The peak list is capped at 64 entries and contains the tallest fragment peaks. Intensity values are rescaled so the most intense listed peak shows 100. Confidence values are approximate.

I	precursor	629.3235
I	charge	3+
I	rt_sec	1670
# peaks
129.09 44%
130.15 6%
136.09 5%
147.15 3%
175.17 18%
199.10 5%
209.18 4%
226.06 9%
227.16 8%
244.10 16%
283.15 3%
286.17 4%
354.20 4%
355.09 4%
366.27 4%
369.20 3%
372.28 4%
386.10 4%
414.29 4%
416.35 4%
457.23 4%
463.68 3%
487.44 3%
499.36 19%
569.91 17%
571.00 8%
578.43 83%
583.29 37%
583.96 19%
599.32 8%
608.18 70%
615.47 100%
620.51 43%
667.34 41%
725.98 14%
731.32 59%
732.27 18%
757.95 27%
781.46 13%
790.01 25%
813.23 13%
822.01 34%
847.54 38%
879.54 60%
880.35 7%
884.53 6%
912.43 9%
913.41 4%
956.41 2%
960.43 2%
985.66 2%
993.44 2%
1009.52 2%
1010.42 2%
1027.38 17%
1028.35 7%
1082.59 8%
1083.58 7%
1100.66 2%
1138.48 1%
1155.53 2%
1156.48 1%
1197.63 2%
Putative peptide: KDQGIDLRNDPLAM[Oxidation]QR
Confidence: 99%
Not ruled out: nothing close
Molecular formula: C77H132N26O27S
Calculated monoisotopic mass: 1884.9476 Da
Precursor mass error: +0.6 ppm
Share of listed intensity explained: 50%
Bond coverage: 7 of 15
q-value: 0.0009
Measured neutral mass: 1884.949 Da
Residues whose order the peaks leave open: G4-D6, L7-R8, N9-D10, P11-Q15
Annotation:
y(1): 175.17
b(2)-H2O or y(3)^2+: 226.06
b(2): 244.10
y(2)-NH3: 286.17
b(3)-H2O: 354.20
y(6)^2+: 366.27
b(3): 372.28
b(8)^2+: 463.68
b(10)^2+: 578.43
y(10)^2+: 615.47
y(6): 731.32
y(6) M+1: 732.27
y(13)^2+: 757.95
y(14)-H2O^2+ or y(14)-NH3^2+: 813.23
y(14)^2+: 822.01
b(15)-H2O^2+: 847.54
y(15)^2+: 879.54
y(8): 960.43
b(10): 1155.53
b(10) M+1: 1156.48

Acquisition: Proteolytic enzyme: trypsin. Fragmentation was carried out by HCD, with Orbitrap Fusion as the instrument. The fragment scans are low resolution (about ±0.5 m/z).